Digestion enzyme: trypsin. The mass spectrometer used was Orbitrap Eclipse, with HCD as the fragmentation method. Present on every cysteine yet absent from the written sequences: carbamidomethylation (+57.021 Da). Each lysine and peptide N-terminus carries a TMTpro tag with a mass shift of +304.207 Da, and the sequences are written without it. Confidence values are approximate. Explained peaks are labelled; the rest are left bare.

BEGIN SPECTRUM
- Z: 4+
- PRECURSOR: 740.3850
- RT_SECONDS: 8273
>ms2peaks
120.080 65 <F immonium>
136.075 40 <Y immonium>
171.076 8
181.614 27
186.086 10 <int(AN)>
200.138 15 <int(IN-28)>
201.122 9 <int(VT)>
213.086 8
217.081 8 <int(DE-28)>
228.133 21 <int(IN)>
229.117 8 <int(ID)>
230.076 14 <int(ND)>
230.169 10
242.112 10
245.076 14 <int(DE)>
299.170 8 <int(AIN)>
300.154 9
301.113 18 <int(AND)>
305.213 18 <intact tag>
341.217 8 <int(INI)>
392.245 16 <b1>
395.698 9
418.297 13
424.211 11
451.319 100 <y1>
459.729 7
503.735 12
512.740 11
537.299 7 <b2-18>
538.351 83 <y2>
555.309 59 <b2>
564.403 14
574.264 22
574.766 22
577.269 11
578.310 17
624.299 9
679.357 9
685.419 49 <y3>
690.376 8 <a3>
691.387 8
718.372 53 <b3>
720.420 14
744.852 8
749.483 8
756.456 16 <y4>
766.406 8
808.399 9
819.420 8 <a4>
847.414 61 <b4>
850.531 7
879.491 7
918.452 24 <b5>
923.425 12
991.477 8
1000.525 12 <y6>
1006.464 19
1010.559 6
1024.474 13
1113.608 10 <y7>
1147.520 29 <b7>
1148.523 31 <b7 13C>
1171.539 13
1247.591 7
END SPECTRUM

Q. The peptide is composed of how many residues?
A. 21 residues in total.

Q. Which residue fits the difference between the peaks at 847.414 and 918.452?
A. The residue matching the gap of 71.038 is alanine (A), residue mass 71.037.

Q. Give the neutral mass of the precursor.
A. The value is 2957.511 Da, the product of (m/z − 1.00728) and 4.

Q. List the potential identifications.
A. SYYEANDVTSAINIIDEAFSK - secure

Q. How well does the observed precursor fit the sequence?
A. The computed m/z is 740.3862; the error is therefore -1.6 ppm.

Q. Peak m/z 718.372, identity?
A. The peak at m/z 718.372 is assigned to b3, which represents the first 3 residues (SYY), charge 1+.

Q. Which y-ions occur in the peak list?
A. y1, y2, y3, y4, y6 and y7.

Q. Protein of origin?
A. General transcription factor 3C polypeptide 3 (GTF3C3, Q9Y5Q9), residues 299 to 319.